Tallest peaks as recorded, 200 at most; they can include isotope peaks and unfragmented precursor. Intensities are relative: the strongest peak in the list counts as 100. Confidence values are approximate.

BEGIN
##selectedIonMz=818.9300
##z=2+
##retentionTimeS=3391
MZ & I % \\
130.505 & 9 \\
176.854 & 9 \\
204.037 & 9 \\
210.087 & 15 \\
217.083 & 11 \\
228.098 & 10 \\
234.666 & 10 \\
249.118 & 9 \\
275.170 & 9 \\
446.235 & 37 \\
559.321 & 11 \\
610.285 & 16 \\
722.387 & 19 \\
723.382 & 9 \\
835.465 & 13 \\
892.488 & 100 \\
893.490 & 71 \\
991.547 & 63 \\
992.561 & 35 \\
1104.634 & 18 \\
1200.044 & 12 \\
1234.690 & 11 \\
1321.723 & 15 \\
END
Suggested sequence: GTSASELVGLYLGNGAK, 99%
Mods: none | Chemical formula: C71H117N19O25 | Monoisotopic mass: 1635.8468 Da | Bond coverage: 8 of 16 | Organism: Clostridioides difficile | Order taken from the database: G1-E6, G13-N14, G15-K17
Ion assignments:
* 275.170 = y3+
* 446.235 = y5+
* 559.321 = y6+
* 722.387 = y7+
* 835.465 = y8+
* 892.488 = y9+
* 991.547 = y10+
* 1104.634 = y11+
* 228.098 = b3-H2O+
* 217.083 = SE internal
* 893.490 = y9+ 13C

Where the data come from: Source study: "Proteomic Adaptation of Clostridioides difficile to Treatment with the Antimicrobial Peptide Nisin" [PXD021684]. Derived from Clostridioides difficile 630. Sample conditions: strain: 630Δerm; genotype: wild type; material: cells; medium: brain heart infusion; treatment: none (control, before nisin); time: 0 min; extract: membrane fraction; method: Q Exactive, top10 DDA. The proteins underwent trypsin digestion. Fragmentation = HCD.